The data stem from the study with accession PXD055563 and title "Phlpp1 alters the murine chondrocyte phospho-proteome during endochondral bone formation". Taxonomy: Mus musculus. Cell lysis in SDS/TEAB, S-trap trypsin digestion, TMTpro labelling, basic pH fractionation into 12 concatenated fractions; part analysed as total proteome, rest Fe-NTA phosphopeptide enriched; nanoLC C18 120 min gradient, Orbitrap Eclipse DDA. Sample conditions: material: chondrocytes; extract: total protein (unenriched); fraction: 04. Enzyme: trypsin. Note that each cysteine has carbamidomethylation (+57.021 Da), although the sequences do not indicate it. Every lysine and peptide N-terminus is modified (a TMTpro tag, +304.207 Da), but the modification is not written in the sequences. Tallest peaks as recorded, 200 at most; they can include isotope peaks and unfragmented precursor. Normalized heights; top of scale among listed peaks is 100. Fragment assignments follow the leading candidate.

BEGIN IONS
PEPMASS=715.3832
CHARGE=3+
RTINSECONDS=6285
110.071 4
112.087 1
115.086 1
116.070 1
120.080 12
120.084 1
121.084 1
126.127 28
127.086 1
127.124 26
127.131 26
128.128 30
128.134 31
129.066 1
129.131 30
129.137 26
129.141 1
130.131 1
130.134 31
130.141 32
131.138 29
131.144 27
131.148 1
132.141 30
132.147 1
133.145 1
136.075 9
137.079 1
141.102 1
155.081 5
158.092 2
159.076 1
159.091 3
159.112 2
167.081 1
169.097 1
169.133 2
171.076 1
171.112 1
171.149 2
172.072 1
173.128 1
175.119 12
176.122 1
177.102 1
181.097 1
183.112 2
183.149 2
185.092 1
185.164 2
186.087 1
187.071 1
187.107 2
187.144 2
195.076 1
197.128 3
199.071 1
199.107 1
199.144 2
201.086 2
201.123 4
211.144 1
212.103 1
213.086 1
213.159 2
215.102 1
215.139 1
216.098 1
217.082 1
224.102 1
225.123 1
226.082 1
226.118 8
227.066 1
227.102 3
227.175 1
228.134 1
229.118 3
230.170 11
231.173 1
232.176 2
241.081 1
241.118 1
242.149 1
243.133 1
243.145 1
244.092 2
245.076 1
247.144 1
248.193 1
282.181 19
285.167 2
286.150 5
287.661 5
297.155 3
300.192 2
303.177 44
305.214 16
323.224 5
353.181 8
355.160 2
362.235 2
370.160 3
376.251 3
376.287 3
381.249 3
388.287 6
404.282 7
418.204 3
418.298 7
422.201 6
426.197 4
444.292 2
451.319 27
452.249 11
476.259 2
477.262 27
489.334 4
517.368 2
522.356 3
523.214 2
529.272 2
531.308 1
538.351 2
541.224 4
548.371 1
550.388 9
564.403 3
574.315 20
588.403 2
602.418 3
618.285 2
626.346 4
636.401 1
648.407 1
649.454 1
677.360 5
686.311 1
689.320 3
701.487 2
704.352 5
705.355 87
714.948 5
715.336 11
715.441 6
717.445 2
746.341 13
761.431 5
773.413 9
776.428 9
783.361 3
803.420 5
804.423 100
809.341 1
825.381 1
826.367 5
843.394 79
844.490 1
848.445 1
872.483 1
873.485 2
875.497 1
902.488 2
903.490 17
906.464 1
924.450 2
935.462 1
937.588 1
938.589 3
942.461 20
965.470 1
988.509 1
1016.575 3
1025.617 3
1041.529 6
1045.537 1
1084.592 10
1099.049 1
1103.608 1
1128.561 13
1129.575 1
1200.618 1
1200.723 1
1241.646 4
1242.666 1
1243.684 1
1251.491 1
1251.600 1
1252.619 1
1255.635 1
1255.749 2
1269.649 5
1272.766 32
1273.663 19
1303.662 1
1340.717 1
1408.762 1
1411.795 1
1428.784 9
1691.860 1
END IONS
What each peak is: 175.119 y1, 303.177 y2, 418.204 y3, 618.285 y5, 689.320 y6, 746.341 y7, 843.394 y8, 422.201 y8(2+), 942.461 y9, 1041.529 y10, 1128.561 y11, 1241.646 y12, 1340.717 y13, 362.235 b1, 477.262 b2, 574.315 b3, 705.355 b4, 804.423 b5, 903.490 b6, 1016.575 b7, 1103.608 b8, 158.092 y1-17, 285.167 y2-18, 286.150 y2-17, 825.381 y8-18, 826.367 y8-17, 924.450 y9-18, 677.360 a4, 776.428 a5, 875.497 a6, 127.086 int PG-28, 129.066 int GA, 155.081 int PG, 159.112 int SV-28, 169.097 int SV-18, 169.133 int VP-28, 171.149 int VV-28, 173.128 int LS-28, 183.112 int LS-18, 185.092 int DP-28, 185.164 int VL-28, 187.107 int SV, 197.128 int VP, 199.144 int VV, 201.086 int AE, 201.123 int LS, 213.086 int DP, 213.159 int VL, 216.098 int DQ-28, 217.082 int ED-28, 226.118 int PGA, 227.066 int ED-18, 244.092 int DQ, 245.076 int ED, 282.181 int VLS-18, 297.155 int PGAA, 300.192 int VLS, 426.197 int PGAAE, 541.224 int PGAAED, 112.087 R-17 immonium, 305.214 cleaved tag, 126.127 reporter, 127.124 reporter, 127.131 reporter, 128.128 reporter, 128.134 reporter, 129.131 reporter, 129.137 reporter, 129.141 reporter, 130.131 reporter, 130.134 reporter, 130.141 reporter, 131.138 reporter, 131.144 reporter, 131.148 reporter, 132.141 reporter, 132.147 reporter, 133.145 reporter, 176.122 y1 iso1
Peptide call: GDPMVVLSVVPGAAEDQR [0.99]
PTMs: only the fixed ones
Explained intensity: 72%
Backbone bonds with an ion: 16 of 17
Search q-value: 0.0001
Protein match: Thioredoxin domain-containing protein 15 (Txndc15, Q6P6J9)
Taxon: Mus musculus